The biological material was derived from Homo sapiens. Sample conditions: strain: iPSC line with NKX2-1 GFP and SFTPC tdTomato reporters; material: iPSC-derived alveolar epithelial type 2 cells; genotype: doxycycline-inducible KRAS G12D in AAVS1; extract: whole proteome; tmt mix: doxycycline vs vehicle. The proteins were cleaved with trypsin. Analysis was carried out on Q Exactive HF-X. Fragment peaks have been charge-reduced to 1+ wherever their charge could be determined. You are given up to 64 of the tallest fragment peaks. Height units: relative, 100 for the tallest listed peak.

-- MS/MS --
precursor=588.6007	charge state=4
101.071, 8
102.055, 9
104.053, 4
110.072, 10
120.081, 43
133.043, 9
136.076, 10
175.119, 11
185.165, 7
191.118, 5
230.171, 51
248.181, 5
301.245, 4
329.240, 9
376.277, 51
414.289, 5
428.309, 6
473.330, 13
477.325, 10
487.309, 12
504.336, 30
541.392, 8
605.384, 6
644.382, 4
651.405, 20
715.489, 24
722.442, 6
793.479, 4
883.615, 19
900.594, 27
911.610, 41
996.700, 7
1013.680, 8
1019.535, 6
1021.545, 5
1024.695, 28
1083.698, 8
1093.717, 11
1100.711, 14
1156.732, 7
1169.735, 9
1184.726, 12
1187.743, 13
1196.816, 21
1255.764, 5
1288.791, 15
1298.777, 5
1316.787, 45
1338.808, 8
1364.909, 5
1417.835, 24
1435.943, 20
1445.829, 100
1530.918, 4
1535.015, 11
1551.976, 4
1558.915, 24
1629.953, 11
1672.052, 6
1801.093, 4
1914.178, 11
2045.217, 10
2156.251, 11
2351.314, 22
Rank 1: [TMT6plex]-VVK[TMT6plex]DLSSEELAAFQK[TMT6plex], very high, 99%
PTMs: a TMT 6/10/11-plex tag on the N-terminus, a TMT 6/10/11-plex tag on K3 and a TMT 6/10/11-plex tag on K15
Molecular formula: C98[13C]12H182N21[15N]3O31
Cleavages seen: 13 of 14
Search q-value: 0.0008
Protein match: Large ribosomal subunit protein uL11m (MRPL11, Q9Y3B7)
Organism: Homo sapiens
Stretches of unproven order: K3-D4
Assigned peaks:
376.277	y_1+
504.336	y_2+
651.405	y_3+
722.442	y_4+
793.479	y_5+
329.240	b_1+
428.309	b_2+
900.594	b_4+
1013.680	b_5+
1100.711	b_6+
1187.743	b_7+
1316.787	b_8+
1445.829	b_9+
1558.915	b_10+
1629.953	b_11+
487.309	y_2-NH3+
1169.735	b_7-H2O+
1298.777	b_8-H2O+
301.245	a_1+
1288.791	a_8+
1417.835	a_9+
1530.918	a_10+
101.071	Imm-Q
102.055	Imm-E
120.081	Imm-F
230.171	whole tag